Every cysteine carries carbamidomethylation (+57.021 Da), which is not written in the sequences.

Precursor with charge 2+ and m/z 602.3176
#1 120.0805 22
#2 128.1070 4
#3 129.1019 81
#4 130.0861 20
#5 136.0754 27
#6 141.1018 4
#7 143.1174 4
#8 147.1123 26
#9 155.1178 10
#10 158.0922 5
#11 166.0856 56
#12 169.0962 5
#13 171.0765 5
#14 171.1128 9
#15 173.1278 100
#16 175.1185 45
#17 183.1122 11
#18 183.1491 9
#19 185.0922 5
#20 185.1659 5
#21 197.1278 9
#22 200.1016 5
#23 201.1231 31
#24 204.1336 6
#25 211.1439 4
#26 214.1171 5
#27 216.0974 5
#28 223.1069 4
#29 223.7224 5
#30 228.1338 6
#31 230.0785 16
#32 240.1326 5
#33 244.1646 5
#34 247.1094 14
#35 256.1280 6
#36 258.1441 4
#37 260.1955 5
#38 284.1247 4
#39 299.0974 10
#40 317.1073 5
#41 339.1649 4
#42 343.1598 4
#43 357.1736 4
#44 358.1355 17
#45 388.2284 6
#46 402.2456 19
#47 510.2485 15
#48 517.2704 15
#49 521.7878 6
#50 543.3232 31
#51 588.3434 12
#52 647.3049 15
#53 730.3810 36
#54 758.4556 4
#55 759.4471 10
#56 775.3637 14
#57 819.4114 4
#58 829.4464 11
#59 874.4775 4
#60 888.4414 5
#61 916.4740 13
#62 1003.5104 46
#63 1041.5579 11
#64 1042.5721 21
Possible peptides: {"SISSVNVDQVR": 0.99}
Calculated mass: 1202.6255 Da
Explained intensity: 36%
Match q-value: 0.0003
Protein: Centrosome and spindle pole associated protein 1 (Cspp1, B2RX88)
Organism: Mus musculus
Matched peaks: 175.1185 [y1], 402.2456 [y3], 517.2704 [y4], 730.3810 [y6], 829.4464 [y7], 916.4740 [y8], 1003.5104 [y9], 201.1231 [b2], 158.0922 [y1-NH3], 183.1122 [b2-H2O], 357.1736 [b4-H2O], 173.1278 [a2], 343.1598 [int(VDQ)]

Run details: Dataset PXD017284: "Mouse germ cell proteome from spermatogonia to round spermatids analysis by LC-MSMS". The material is from Mus musculus. Sample details: material: male germ cells; fraction: fraction 2. The peptides result from digestion with trypsin. Acquired on Q Exactive HF with HCD.